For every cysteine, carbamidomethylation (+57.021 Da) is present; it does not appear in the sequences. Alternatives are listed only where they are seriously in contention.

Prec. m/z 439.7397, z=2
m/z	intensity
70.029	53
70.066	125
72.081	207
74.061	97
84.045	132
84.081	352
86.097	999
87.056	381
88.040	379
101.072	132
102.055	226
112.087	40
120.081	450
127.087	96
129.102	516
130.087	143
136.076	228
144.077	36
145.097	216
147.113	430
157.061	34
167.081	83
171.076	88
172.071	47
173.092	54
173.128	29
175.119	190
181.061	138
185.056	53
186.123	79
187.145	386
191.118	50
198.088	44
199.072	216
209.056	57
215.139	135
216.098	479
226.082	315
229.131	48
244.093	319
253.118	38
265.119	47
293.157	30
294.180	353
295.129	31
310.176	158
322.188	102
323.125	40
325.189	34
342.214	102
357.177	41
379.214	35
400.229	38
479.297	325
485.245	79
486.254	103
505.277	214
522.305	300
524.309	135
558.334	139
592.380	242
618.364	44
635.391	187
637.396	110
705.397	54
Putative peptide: NELGK[Carbamyl]FK
Assignment confidence: 0.90
Explained intensity: 55%; Bonds covered: 4 of 6; Protein match: SRCR domain-containing protein (DPMN_153633, A0A9D4FLX2); Residues: 54-60; Protein's organism: Dreissena polymorpha; Precursor neutral mass: 877.465 Da; Order taken from the database: N1-E2, G4-K5
Fragment ions:
mz,ion
84.045,E-H2O immonium
84.081,K-NH3 immonium
86.097,L/I immonium
87.056,a1
102.055,E immonium
120.081,F immonium
129.102,y1-H2O
130.087,y1-NH3
147.113,y1
216.098,a2
226.082,b2-H2O
229.131,internal GK[Carbamyl]
244.093,b2
293.157,b5^2
294.180,y2
342.214,internal LGK[Carbamyl]
357.177,b3
505.277,y4-NH3
522.305,y4
618.364,y5-NH3
635.391,y5

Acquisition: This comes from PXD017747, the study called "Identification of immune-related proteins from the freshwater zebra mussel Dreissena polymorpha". The sample was taken from Dreissena polymorpha. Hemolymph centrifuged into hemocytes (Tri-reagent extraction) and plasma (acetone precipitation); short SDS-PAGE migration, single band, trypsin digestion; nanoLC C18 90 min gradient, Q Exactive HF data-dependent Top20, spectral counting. Peptides were generated by digestion with trypsin. Run on Q Exactive HF.